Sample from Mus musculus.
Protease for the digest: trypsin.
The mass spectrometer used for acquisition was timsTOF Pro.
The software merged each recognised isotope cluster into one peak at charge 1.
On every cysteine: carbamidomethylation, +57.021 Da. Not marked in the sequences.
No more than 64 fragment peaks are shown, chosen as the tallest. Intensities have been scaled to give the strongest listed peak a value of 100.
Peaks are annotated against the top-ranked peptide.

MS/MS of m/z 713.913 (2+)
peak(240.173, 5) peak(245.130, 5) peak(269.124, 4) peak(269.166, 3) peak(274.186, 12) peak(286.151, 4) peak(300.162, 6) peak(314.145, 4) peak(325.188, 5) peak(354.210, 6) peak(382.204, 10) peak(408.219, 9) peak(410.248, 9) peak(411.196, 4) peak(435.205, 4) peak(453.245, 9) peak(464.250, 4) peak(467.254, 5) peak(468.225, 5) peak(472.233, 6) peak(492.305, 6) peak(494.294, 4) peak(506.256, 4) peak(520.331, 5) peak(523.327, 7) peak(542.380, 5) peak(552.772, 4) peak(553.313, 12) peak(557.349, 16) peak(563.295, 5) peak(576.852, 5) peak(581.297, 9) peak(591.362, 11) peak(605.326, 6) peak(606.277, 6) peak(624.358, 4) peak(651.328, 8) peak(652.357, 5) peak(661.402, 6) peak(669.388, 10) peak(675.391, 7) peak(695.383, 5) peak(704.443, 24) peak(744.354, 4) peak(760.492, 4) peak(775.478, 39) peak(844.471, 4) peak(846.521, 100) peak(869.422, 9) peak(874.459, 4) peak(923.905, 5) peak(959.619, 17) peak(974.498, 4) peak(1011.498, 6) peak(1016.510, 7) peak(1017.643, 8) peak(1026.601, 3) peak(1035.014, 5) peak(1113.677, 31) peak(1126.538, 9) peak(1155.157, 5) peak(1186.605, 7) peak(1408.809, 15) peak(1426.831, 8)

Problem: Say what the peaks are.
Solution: 274.186: y2 +VR, 591.362: y5 +VAF, 704.443: y6 +L, 775.478: y7 +A, 846.521: y8 +A, 959.619: y9 +L, 1113.677: y11 +PG, 557.349: y11(2+), 314.145: b5, 411.196: b6 +P, 468.225: b7 +G, 581.297: b8 +L, 563.295: b8-H2O, 286.151: a5, 553.313: a8, 269.124: internal GGPG, 325.188: internal GPGL, 523.327: internal PGLAAL

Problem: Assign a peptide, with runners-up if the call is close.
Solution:
1. AGAGGPGLAALVAFVR: almost certain, 99%

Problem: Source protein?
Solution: Methylthioribose-1-phosphate isomerase (Mri1, Q9CQT1), residues 65 to 80.